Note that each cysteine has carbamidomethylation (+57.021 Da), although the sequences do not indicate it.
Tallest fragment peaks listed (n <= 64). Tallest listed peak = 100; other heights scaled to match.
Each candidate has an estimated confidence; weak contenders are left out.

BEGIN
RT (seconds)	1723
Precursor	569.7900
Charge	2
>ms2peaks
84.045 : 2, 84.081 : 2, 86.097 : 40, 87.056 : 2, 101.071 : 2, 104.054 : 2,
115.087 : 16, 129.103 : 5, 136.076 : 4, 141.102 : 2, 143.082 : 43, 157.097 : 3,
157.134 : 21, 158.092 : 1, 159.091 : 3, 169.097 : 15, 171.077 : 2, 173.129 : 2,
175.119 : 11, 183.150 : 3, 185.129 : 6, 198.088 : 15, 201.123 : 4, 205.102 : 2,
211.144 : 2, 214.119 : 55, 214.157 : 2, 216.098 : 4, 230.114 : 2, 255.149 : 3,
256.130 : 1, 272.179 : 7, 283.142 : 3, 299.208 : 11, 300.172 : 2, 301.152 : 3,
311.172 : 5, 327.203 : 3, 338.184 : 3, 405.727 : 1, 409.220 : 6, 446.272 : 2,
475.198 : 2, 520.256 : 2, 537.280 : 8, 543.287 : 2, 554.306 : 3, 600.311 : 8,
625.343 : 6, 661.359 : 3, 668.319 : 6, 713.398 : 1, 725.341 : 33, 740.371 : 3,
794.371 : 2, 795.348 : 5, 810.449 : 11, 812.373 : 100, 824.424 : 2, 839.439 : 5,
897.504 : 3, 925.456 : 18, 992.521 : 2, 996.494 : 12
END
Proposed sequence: AAAISGMQAYR
Reliability: almost certain
Mods: none; Molecular formula: C48H79N15O15S; Error: +4.7 ppm; Matched intensity: 74%; Cleavages seen: 9 of 10; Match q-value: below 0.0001; Protein match: Acetyl-coenzyme A synthetase (acsA, A0AA40UZJ9); Location: 23-33; Residues the ladder does not order: none
Explained peaks: {"812.373": "y7+", "214.119": "b3+", "143.082": "b2+", "86.097": "Imm-L/I", "725.341": "y6+", "157.134": "internal AI-CO", "925.456": "y8+", "115.087": "a2+", "996.494": "y9+", "175.119": "y1+", "299.208": "a4+", "537.280": "y4+", "185.129": "internal AI", "668.319": "y5+", "409.220": "y3+", "795.348": "y7-NH3+", "201.123": "internal IS", "136.076": "Imm-Y", "338.184": "y2+", "327.203": "b4+", "101.071": "Imm-Q", "520.256": "y4-NH3+", "173.129": "internal IS-CO", "104.054": "Imm-M", "84.045": "Imm-Q-NH3", "158.092": "y1-NH3+"}
Likely interfering peptide: TMIEKDPAYSQVTAR, 3+, precursor 570.62. Ions: y4+ 446.272, y6+ 661.359, y7+ 824.424, y9+ 992.521

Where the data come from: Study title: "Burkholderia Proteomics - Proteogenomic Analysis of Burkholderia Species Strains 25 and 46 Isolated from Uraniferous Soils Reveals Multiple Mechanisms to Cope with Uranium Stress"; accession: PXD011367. The sample derives from Burkholderia sp. H5.7(2011). Recorded for this sample: strain: SRS-46; genome: SAMN08567954; material: cells; treatment: untreated (no uranium); dose: 0 µM uranium; time: 1 day; medium: 4 M medium with 0.04% yeast extract. Digestion: trypsin. Data were collected on Q Exactive.